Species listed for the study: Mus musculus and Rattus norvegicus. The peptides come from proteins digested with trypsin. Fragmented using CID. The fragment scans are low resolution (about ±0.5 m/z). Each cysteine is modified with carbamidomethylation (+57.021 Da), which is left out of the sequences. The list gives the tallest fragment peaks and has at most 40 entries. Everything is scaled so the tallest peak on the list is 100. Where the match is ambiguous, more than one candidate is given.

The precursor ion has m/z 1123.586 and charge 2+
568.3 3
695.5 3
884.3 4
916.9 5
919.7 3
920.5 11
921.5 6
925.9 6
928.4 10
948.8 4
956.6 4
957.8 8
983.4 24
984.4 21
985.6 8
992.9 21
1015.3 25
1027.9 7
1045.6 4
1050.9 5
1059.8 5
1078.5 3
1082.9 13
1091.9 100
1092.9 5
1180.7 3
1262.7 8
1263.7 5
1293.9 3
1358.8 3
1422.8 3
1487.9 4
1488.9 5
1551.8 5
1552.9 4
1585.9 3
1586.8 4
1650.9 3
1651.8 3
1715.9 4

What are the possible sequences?
M(+15.99)DELRPLIPVLEEYKADAK
Posterior probability: 99%

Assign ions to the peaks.
y6 695.5, y11 1262.7, y13 1488.9, y14 1585.9, y16++ 928.4, y17++ 992.9, b10 1180.7, b11 1293.9, b12 1422.8, b13 1551.8, b17++ 1015.3, y12-NH3 1358.8, a8 956.6, y11 isotope 1263.7, b13 isotope 1552.9, y14 isotope 1586.8

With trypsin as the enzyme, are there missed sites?
Yes, 1: after K15.

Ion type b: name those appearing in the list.
b10, b11, b12, b13 and b17.

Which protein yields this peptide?
Noelin (Olfm1, O88998, Mus musculus), residues 158 to 176 (other genes whose proteins hold it: 1).